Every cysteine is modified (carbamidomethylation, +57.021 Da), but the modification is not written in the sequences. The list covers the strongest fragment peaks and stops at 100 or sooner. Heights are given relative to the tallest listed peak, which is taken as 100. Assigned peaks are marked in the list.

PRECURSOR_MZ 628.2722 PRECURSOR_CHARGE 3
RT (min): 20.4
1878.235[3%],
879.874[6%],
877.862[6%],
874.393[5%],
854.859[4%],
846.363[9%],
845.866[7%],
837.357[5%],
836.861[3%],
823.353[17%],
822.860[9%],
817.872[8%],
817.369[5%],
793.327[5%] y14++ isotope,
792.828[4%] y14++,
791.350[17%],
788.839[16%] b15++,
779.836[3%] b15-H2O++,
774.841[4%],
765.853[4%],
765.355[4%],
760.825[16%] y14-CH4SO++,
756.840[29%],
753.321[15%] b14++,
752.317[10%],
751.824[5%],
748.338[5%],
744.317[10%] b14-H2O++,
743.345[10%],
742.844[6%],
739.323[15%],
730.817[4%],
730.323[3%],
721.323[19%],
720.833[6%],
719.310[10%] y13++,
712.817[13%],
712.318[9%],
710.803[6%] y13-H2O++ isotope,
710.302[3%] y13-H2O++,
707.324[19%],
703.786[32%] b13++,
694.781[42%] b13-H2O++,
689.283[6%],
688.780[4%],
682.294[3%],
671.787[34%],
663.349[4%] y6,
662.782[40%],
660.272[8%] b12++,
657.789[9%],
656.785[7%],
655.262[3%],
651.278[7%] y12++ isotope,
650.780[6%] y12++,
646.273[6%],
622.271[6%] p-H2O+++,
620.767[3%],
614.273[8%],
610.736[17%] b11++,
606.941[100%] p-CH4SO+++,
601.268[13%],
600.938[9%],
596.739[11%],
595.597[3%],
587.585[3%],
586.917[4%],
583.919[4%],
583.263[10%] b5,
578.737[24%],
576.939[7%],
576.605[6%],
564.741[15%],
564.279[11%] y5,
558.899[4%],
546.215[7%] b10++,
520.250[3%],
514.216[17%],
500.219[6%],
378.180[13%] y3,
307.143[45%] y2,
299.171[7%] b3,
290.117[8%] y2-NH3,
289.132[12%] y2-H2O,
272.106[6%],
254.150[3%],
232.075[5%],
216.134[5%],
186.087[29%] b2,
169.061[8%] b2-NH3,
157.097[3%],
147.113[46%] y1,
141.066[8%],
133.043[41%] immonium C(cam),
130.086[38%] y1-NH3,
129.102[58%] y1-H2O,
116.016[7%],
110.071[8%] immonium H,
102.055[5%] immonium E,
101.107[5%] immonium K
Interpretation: ANLM(ox)HNLGGEEVSVACK, carrying a calcium ion in place of two protons (+37.947 Da) at an undetermined site, probability 0.90
Protein match: Alpha-2-HS-glycoprotein (Ahsg, P29699); Residues: 232-248; Neutral mass: 1881.795 Da

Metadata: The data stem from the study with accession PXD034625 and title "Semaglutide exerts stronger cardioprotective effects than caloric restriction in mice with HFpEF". Sampled organism(s): Mus musculus. Conditions of this sample: material: blood plasma. Proteins were proteolysed with trypsin. Method used for fragmentation: HCD.